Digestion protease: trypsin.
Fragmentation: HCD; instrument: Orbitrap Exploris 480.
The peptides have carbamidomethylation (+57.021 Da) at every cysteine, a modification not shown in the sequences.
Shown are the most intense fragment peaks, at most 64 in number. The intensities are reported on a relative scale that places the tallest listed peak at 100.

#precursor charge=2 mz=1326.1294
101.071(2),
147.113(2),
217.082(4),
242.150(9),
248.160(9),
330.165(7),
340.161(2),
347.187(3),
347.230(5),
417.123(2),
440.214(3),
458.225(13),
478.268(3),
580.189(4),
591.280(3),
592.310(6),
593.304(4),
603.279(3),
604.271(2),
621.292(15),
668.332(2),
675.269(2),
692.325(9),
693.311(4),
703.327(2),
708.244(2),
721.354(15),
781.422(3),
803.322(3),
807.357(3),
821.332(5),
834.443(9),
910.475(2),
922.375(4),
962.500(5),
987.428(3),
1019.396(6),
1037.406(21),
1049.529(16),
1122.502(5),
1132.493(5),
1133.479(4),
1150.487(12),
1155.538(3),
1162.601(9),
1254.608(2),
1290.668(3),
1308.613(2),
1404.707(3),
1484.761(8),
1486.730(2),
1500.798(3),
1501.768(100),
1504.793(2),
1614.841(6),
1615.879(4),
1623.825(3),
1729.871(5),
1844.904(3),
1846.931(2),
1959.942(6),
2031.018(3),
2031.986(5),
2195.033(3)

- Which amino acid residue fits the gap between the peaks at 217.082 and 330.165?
  Difference 113.083, in line with leucine or isoleucine (L/I) (residue mass 113.084).

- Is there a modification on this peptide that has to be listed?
  No reportable modification.

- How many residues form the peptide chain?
  Residues: 23.

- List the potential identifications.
    TDLQYADDDIPNQLSQIENMVTK [0.99]

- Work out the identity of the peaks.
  [(147.113, "y1"), (248.160, "y2"), (347.230, "y3"), (478.268, "y4"), (592.310, "y5"), (721.354, "y6"), (834.443, "y7"), (962.500, "y8"), (1049.529, "y9"), (1162.601, "y10"), (1290.668, "y11"), (1404.707, "y12"), (1501.768, "y13"), (1614.841, "y14"), (1729.871, "y15"), (1844.904, "y16"), (1959.942, "y17"), (217.082, "b2"), (330.165, "b3"), (458.225, "b4"), (621.292, "b5"), (692.325, "b6"), (807.357, "b7"), (922.375, "b8"), (1037.406, "b9"), (1150.487, "b10"), (1484.761, "y13-NH3"), (440.214, "b4-H2O"), (603.279, "b5-H2O"), (604.271, "b5-NH3"), (1019.396, "b9-H2O"), (1132.493, "b10-H2O"), (1133.479, "b10-NH3"), (242.150, "LQ internal"), (340.161, "PNQ internal"), (417.123, "ADDD internal"), (668.332, "PNQLSQ internal"), (101.071, "imm(Q)")]

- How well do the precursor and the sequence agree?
  The error is +0.4 ppm relative to the theoretical m/z of 1326.1289.

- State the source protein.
  Solute-binding component of ABC transporter (RL3617, Q1MD71, Rhizobium johnstonii), residues 60 to 82 (not unique: other genes encoding it, 2).

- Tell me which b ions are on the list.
  b2, b3, b4, b5, b6, b7, b8, b9 and b10.